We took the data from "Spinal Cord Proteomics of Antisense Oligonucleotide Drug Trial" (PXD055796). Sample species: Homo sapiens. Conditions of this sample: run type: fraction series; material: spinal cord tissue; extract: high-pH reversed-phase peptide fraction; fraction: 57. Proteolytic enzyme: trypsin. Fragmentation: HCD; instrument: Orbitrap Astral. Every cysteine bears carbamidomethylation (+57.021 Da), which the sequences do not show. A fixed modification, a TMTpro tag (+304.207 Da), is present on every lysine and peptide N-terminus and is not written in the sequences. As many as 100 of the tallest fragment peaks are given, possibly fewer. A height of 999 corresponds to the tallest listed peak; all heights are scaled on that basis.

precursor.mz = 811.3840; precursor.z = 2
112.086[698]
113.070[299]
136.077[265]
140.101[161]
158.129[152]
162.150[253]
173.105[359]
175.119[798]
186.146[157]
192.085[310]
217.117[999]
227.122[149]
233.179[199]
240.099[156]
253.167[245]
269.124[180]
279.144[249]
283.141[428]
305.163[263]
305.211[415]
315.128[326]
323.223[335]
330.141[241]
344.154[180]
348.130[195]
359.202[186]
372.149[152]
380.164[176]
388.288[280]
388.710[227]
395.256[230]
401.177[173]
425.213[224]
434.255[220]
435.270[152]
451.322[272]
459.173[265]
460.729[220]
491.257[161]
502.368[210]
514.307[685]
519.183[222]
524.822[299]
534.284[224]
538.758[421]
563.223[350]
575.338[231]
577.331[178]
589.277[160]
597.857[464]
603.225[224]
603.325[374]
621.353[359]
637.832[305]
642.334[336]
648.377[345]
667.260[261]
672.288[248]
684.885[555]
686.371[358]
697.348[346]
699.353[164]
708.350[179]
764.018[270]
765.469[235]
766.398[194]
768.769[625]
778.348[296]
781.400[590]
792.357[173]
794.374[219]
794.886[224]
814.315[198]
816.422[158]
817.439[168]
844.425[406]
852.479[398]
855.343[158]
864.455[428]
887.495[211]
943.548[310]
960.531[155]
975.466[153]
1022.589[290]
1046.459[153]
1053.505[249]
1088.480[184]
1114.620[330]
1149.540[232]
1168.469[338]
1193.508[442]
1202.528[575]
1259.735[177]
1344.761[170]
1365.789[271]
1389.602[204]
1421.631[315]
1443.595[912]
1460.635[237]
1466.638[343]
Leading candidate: DNYFMTQNER, 90%
PTMs: only the fixed ones
Molecular formula: C63[13C]7H105N17[15N]2O23S
Calculated monoisotopic mass: 1620.7527 Da
Precursor mass error: +0.5 ppm
Matched intensity: 15%
Cleavages seen: 6 of 9
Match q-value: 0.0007
From protein: Peroxisomal acyl-coenzyme A oxidase 2 (ACOX2, Q99424)
Residues: 67-76
Protein's organism: Homo sapiens
Observed mass: 1620.753 Da
Interpreted peaks:
imm(R-NH3): 112.086
imm(Y): 136.077
y1: 175.119
y3-NH3: 401.177
b2: 534.284
b3: 697.348
y6: 778.348
a4: 816.422
b4: 844.425
b5: 975.466
y8: 1088.480
y9: 1202.528